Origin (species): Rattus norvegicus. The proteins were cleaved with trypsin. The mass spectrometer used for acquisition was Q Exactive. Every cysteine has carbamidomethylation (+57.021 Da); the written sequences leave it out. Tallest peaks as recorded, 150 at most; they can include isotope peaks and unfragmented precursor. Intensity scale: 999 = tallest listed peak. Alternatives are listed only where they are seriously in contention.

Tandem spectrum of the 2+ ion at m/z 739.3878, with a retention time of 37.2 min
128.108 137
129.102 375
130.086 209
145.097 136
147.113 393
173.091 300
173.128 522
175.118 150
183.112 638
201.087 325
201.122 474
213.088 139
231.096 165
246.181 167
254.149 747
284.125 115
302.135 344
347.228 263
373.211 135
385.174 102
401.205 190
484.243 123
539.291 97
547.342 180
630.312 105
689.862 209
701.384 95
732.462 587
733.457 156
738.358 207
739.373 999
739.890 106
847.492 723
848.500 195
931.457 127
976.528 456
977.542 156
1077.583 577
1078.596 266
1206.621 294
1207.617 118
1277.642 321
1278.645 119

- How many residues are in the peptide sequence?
  14 residues long.

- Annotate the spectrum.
  129.102 [y1-H2O], 130.086 [y1-NH3], 145.097 [int TA-CO], 147.113 [y1], 173.091 [int TA], 173.128 [a2], 183.112 [b2-H2O], 201.087 [int AE], 201.122 [b2], 213.088 [int ET-H2O], 231.096 [int ET], 246.181 [y2], 254.149 [b3-H2O], 284.125 [int TAE-H2O], 302.135 [int TAE], 347.228 [y3], 373.211 [a4], 401.205 [b4], 484.243 [b5-H2O], 539.291 [y10 2+], 547.342 [y5], 689.862 [y13 2+], 732.462 [y7], 847.492 [y8], 848.500 [y8 13C], 976.528 [y9], 1077.583 [y10], 1078.596 [y10 13C], 1206.621 [y11], 1207.617 [y11 13C], 1277.642 [y12], 1278.645 [y12 13C]

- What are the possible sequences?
  VTAETEN[Deamidated]GKTVTVK
Match confidence: 0.99

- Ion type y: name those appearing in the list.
  y1, y2, y3, y5, y7, y8, y9, y10, y11, y12 and y13.

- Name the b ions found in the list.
  b2 and b4.